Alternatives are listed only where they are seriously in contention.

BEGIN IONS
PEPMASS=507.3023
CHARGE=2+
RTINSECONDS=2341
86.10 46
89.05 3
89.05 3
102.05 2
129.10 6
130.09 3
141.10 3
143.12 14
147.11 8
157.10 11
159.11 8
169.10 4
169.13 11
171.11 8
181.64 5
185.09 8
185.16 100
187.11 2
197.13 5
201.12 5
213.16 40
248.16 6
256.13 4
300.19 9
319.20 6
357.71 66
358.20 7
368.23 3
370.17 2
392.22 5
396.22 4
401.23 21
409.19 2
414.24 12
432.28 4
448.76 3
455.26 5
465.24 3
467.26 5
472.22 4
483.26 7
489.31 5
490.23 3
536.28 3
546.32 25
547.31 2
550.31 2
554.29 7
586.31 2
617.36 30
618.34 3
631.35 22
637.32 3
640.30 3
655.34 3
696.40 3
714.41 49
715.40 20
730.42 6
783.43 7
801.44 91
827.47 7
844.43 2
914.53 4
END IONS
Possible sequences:
- VISPAGGLATK (almost certain)
Calculated monoisotopic mass: 1012.5917 Da
Bonds covered: 10 of 10
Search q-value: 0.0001
Specificity: one end was not made by the enzyme
Fragment annotation: [(86.10, "L/I immonium"), (129.10, "y1-H2O"), (130.09, "y1-NH3"), (141.10, "int PA-CO"), (143.12, "int GL-CO"), (147.11, "y1"), (157.10, "int SP-CO"), (169.10, "int PA"), (171.11, "int GL"), (185.09, "int SP"), (185.16, "a2"), (201.12, "int IS"), (213.16, "b2"), (248.16, "y2"), (256.13, "int SPA"), (300.19, "b3"), (319.20, "y3"), (357.71, "y8++"), (392.22, "y9-H2O++"), (396.22, "int PAGGL"), (401.23, "y9++"), (432.28, "y4"), (448.76, "y10-H2O++"), (467.26, "int PAGGLA"), (489.31, "y5"), (546.32, "y6"), (617.36, "y7"), (696.40, "y8-H2O"), (714.41, "y8"), (783.43, "y9-H2O"), (801.44, "y9"), (914.53, "y10")]

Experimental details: The origin of the sample is Arabidopsis thaliana. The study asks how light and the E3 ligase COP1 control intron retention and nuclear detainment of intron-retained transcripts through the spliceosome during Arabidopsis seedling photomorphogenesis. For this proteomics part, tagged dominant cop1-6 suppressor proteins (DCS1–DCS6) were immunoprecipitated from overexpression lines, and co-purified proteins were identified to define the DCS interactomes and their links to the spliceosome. The sample: genotype: DCS1 overexpression (YFP tag); treatment: immunoprecipitation bait DCS1 (YFP tag). Proteins were subjected to digestion with trypsin. Fragment spectra were generated by HCD and measured on Orbitrap Fusion.